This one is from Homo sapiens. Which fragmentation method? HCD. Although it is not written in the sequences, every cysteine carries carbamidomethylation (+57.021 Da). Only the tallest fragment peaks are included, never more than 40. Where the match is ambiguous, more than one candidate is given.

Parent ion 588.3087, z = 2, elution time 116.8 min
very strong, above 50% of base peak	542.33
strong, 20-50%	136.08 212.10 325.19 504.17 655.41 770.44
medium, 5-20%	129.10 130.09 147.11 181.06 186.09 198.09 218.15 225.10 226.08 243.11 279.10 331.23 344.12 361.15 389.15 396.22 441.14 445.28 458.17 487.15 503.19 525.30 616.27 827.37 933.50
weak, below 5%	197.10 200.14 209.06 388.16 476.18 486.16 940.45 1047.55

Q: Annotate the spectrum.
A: [(147.11, "y1 +K"), (218.15, "y2 +A"), (331.23, "y3 +L"), (445.28, "y4 +N"), (542.33, "y5 +P"), (655.41, "y6 +I"), (770.44, "y7 +D"), (933.50, "y8 +Y"), (1047.55, "y9 +N"), (243.11, "b2 +QN"), (129.10, "y1-H2O"), (130.09, "y1-NH3"), (200.14, "y2-H2O"), (525.30, "y5-NH3"), (225.10, "b2-H2O"), (226.08, "b2-NH3"), (388.16, "b3-H2O"), (389.15, "b3-NH3"), (503.19, "b4-H2O"), (504.17, "b4-NH3"), (616.27, "b5-H2O"), (827.37, "b7-H2O"), (940.45, "b8-H2O"), (212.10, "internal-PN"), (279.10, "internal-YD"), (325.19, "internal-IPN"), (396.22, "internal-PNLA"), (136.08, "imm(Y)")]

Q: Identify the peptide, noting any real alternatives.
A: QNYDIPNLAK, probability 99%

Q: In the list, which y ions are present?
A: y1, y2, y3, y4, y5, y6, y7, y8 and y9.

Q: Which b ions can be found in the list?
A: b2.